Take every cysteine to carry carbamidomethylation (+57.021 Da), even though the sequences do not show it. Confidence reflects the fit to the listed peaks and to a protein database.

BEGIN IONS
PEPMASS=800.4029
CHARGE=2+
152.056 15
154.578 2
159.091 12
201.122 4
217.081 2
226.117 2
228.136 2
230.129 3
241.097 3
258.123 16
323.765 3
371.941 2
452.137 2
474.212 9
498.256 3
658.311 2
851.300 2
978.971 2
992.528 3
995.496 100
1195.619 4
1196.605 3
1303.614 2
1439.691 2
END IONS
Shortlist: {"WAFSIPQMSTLYR": "90%"}
Modifications: none | Calculated mass: 1598.7915 Da | Precursor error: -0.2 ppm
Annotated peaks:
Imm-W 159.091
int(SI) 201.122
int(PQ) 226.117
a(2) 230.129
b(2) 258.123
b(4)-H2O 474.212
y(8)++ 498.256
y(8) 995.496
y(10) 1195.619

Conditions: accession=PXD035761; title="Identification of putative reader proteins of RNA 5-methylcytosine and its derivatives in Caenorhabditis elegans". Source organism: Caenorhabditis elegans. Sample details: material: whole worm lysate, RNA bait pulldown; time: gravid adult; medium: NGM plates with E. coli HB101. Digest: trypsin. Instrument used: Q Exactive. The software merged each recognised isotope cluster into one peak at charge 1.